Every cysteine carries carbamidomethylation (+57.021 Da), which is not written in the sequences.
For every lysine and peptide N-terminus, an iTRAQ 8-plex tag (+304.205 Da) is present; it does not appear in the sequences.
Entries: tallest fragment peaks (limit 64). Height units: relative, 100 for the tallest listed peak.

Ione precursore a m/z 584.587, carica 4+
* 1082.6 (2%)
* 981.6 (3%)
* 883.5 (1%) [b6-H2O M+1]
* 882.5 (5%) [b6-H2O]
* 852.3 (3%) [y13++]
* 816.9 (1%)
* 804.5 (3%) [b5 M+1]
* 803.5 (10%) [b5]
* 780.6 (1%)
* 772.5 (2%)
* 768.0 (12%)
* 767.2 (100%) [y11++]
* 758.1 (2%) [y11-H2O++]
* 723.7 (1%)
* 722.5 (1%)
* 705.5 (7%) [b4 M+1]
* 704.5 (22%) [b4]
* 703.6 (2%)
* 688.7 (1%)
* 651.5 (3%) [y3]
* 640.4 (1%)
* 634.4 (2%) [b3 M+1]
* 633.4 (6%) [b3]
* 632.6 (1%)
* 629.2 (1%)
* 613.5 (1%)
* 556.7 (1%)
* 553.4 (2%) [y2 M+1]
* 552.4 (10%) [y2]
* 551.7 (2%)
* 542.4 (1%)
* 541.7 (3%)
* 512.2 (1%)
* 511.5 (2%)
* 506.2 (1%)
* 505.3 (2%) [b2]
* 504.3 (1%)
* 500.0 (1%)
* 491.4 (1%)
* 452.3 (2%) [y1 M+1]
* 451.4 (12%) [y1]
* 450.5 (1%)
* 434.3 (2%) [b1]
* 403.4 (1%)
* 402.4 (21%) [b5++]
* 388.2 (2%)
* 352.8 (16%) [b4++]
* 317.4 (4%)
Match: EAQAVPATLQELEVTK, probability 99%
PTMs: only the fixed ones | Molecular formula: C89[13C]14H175N25[15N]2O33 | Calculated monoisotopic mass: 2334.3256 Da | Explained intensity: 81% | Bond coverage: 8 of 15 | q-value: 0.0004 | Observed mass: 2334.319 Da | Order not fixed by the main ion series: P6-E13

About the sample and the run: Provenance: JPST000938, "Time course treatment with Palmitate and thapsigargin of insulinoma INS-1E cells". The sample comes from Rattus rattus. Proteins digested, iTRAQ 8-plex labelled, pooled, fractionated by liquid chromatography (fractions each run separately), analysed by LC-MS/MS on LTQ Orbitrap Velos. Recorded for this sample: material: INS-1E insulinoma cells; strain: INS-1E. Digestion of the proteins employed trypsin. Fragment spectra were generated by CID and measured on LTQ Orbitrap Velos. Fragment m/z values are accurate only to about 0.5.